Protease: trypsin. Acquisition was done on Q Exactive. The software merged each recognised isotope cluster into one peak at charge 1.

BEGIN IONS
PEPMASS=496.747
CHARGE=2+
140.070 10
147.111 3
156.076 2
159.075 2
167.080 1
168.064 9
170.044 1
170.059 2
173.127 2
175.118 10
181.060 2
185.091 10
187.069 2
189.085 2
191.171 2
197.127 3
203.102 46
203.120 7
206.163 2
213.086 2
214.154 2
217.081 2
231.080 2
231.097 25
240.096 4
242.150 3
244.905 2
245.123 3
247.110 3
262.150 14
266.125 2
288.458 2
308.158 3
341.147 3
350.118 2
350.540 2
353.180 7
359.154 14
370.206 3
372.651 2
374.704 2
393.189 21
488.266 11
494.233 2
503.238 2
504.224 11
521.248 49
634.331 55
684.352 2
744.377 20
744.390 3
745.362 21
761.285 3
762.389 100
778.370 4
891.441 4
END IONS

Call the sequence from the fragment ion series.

Taking the precursor at m/z 496.747 with its charge of 2+, we get a neutral mass of 991.479 Da.

y ions: C-terminus first, starting mass water plus a proton (19.018):
y1 175.118: +156.100 = R
y2 262.150: +87.032 = S
y3 393.189: +131.039 = M
y4 521.248: +128.059 = Q
y5 634.331: +113.083 = L/I
y6 762.389: +128.058 = Q
From the last y ion to the intact peptide (MH+): 230.10 = a gap, perhaps E + T, or M + V

The b ladder begins at 1.007 (a proton) and is read from the N-terminus:
b2 231.097: +230.090 = a gap, perhaps E + T, or M + V
b3 359.154: +128.057 = Q

Result: <gap 230.090>QLQMSR, incomplete where a mass is shown. Mass does not tell L from I, so L stands for either.

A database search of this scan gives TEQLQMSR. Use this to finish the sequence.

Gap 230.090 -> TE (230.090)
Its calculated mass is 991.476 Da, and the precursor gives 991.479.

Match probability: 99%
Fragment assignments: y1+ 175.118 | a2+ 203.102 | b2-H2O+ 213.086 | QL-CO internal 214.154 | b2+ 231.097 | QL internal 242.150 | y2-NH3+ 245.123 | y2+ 262.150 | b3-H2O+ 341.147 | b3+ 359.154 | QLQ internal 370.206 | y3+ 393.189 | y4-H2O+ 503.238 | y4-NH3+ 504.224 | y4+ 521.248 | y5+ 634.331 | y6-H2O+ 744.377 | y6-NH3+ 745.362 | y6+ 762.389